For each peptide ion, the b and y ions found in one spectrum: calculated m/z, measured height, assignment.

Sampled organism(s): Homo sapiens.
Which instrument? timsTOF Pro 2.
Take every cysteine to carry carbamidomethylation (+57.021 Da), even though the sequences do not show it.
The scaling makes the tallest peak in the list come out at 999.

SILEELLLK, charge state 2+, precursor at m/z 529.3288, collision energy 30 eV
260.197; 293 "y2+"
373.281; 193 "y3+"
486.365; 293 "y4+"
615.408; 414 "y5+"
685.377; 435 "b6+"
744.450; 528 "y6+"
857.534; 999 "y7+"
970.618; 71 "y8+"

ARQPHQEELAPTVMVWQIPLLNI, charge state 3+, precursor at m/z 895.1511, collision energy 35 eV
359.229; 473 "y3+"
488.733; 289 "b8++"
545.275; 565 "b9++"
569.366; 644 "y5+"
580.794; 670 "b10++"
590.316; 539 "b5+"
729.378; 999 "b13++"
844.433; 355 "b15++"
937.473; 486 "b16++"
996.588; 723 "y8+"
1001.502; 828 "b17++"
1058.044; 145 "b18++"
1089.544; 131 "b9+"
1160.581; 197 "b10+"
1164.625; 368 "y20++"
1219.654; 447 "b21++"
1457.750; 329 "b13+"

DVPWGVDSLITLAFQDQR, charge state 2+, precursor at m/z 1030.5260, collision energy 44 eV
303.178; 326 "y2+"
312.155; 240 "b3+"
418.204; 281 "y3+"
498.235; 207 "b4+"
546.263; 189 "y4+"
555.256; 999 "b5+"
654.325; 344 "b6+"
693.331; 292 "y5+"
764.369; 307 "y6+"
769.352; 163 "b7+"
856.384; 115 "b8+"
877.453; 281 "y7+"
969.468; 111 "b9+"
978.500; 422 "y8+"
1082.552; 130 "b10+"
1091.584; 303 "y9+"
1183.599; 37 "b11+"
1204.668; 41 "y10+"
1291.700; 126 "y11+"
1296.683; 37 "b12+"
1367.721; 181 "b13+"
1406.727; 266 "y12+"
1505.796; 222 "y13+"
1562.817; 152 "y14+"

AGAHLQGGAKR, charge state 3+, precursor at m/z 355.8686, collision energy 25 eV
187.629; 225 "y3++"
244.651; 76 "y5++"
303.214; 320 "y2+"
337.162; 247 "b4+"
365.222; 152 "y7++"
374.251; 140 "y3+"
431.272; 308 "y4+"
433.751; 347 "y8++"
450.246; 97 "b5+"
469.270; 104 "y9++"
488.294; 953 "y5+"
497.781; 283 "y10++"
578.305; 34 "b6+"
616.353; 999 "y6+"
692.347; 97 "b8+"
729.437; 847 "y7+"
866.495; 79 "y8+"

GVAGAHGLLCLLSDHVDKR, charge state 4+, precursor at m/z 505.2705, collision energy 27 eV
228.134; 219 "b3+"
247.130; 234 "b6++"
303.214; 999 "y2+"
327.688; 576 "y5++"
385.201; 260 "y6++"
418.241; 178 "y3+"
428.717; 186 "y7++"
485.259; 527 "y8++"
517.309; 271 "y4+"
541.801; 178 "y9++"
621.817; 256 "y10++"
654.368; 368 "y5+"
663.357; 111 "b8+"
678.359; 152 "y11++"
763.411; 230 "y13++"
769.395; 178 "y6+"
776.441; 156 "b9+"
831.941; 82 "y14++"
856.427; 208 "y7+"
858.430; 37 "b17++"
867.459; 204 "y15++"
895.970; 156 "y16++"
936.472; 93 "b10+"
969.511; 245 "y8+"
1082.595; 97 "y9+"
1242.626; 82 "y10+"

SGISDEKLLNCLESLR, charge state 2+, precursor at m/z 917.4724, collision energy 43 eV
345.177; 203 "b4+"
375.235; 650 "y3+"
460.204; 430 "b5+"
589.246; 179 "b6+"
617.362; 503 "y5+"
717.341; 414 "b7+"
777.392; 536 "y6+"
830.425; 430 "b8+"
891.435; 999 "y7+"
943.509; 512 "b9+"
1004.519; 406 "y8+"
1057.552; 187 "b10+"
1117.603; 617 "y9+"
1217.583; 162 "b11+"
1245.698; 390 "y10+"
1374.741; 106 "y11+"
1459.710; 187 "b13+"
1659.826; 284 "b15+"

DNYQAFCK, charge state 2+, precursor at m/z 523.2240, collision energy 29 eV
230.077; 132 "b2+"
307.143; 629 "y2+"
393.140; 455 "b3+"
454.212; 999 "y3+"
521.199; 344 "b4+"
525.249; 317 "y4+"
592.236; 53 "b5+"
653.308; 222 "y5+"
816.371; 58 "y6+"

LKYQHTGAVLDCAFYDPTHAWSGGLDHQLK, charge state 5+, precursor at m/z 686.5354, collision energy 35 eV
450.240; 420 "b8++"
499.775; 568 "b9++"
525.314; 250 "y4+"
556.317; 114 "b10++"
613.830; 295 "b11++"
640.341; 284 "y5+"
674.841; 409 "y12++"
693.845; 488 "b12++"
729.364; 556 "b13++"
773.892; 659 "y14++"
831.405; 420 "y15++"
899.473; 125 "b8+"
912.937; 999 "y16++"

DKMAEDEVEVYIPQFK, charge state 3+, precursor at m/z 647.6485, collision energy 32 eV
294.181; 287 "y2+"
410.163; 616 "b7++"
446.207; 671 "b4+"
519.293; 999 "y4+"
575.249; 424 "b5+"
632.377; 958 "y5+"
690.276; 643 "b6+"
795.440; 137 "y6+"
819.319; 561 "b7+"
894.508; 287 "y7+"
918.387; 137 "b8+"
1047.430; 931 "b9+"

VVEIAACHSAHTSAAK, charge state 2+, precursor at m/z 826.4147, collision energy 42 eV
289.187; 189 "y3+"
328.187; 886 "b3+"
376.219; 245 "y4+"
441.271; 584 "b4+"
477.267; 999 "y5+"
512.308; 716 "b5+"
583.345; 415 "b6+"
614.326; 679 "y6+"
685.363; 189 "y7+"
772.395; 207 "y8+"
880.435; 490 "b8+"
909.454; 434 "y9+"
1069.484; 434 "y10+"
1140.521; 434 "y11+"
1211.559; 942 "y12+"
1276.610; 415 "b12+"
1324.643; 735 "y13+"
1453.685; 207 "y14+"

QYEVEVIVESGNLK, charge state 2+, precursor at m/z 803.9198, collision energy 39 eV
292.129; 719 "b2+"
374.240; 999 "y3+"
421.172; 813 "b3+"
431.261; 133 "y4+"
518.293; 453 "y5+"
520.240; 146 "b4+"
647.336; 653 "y6+"
649.283; 586 "b5+"
746.404; 533 "y7+"
748.351; 133 "b6+"
859.488; 400 "y8+"
861.435; 173 "b7+"
958.557; 373 "y9+"
960.504; 133 "b8+"
1087.599; 639 "y10+"
1186.668; 813 "y11+"
1315.710; 546 "y12+"
1460.727; 346 "b13+"